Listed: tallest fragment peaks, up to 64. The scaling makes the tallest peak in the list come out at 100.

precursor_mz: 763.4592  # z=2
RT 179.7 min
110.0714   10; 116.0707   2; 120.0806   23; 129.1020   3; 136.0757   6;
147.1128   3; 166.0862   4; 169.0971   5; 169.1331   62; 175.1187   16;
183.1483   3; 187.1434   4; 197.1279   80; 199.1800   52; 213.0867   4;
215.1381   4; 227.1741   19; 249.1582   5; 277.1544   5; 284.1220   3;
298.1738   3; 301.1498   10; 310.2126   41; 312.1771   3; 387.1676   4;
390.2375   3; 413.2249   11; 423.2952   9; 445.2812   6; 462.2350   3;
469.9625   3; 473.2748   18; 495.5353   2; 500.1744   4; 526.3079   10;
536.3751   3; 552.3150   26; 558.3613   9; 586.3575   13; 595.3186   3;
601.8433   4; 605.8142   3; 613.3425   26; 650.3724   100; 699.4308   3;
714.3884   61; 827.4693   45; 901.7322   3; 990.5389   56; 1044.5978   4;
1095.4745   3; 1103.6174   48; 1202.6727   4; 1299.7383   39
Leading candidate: IIPVLYLTSLTHR, high, 99%
Mass error: +0.7 ppm
Matched intensity: 88%
Backbone bonds with an ion: 11 of 12
Protein's organism: Homo sapiens
Fragment assignments:
175.1187,y1
312.1771,y2
413.2249,y3
526.3079,y4
613.3425,y5
714.3884,y6
827.4693,y7
990.5389,y8
1103.6174,y9
552.3150,y9^2
1202.6727,y10
601.8433,y10^2
1299.7383,y11
650.3724,y11^2
227.1741,b2
423.2952,b4
536.3751,b5
199.1800,a2
169.1331,internal PV-CO
187.1434,internal LT-CO
197.1279,internal PV
215.1381,internal LT
249.1582,internal LY-CO
277.1544,internal LY
310.2126,internal IPV
390.2375,internal LYL
473.2748,internal PVLY
586.3575,internal PVLYL
110.0714,H immonium
136.0757,Y immonium

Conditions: The sample analysed here came from Homo sapiens. Experimental condition: strain: K562; treatment: none (nuclear proteome); extract: nuclear extract, FASP digest; method: label-free, SAX fractionation; fraction: SAX pH 5. Peptide fragmentation: HCD.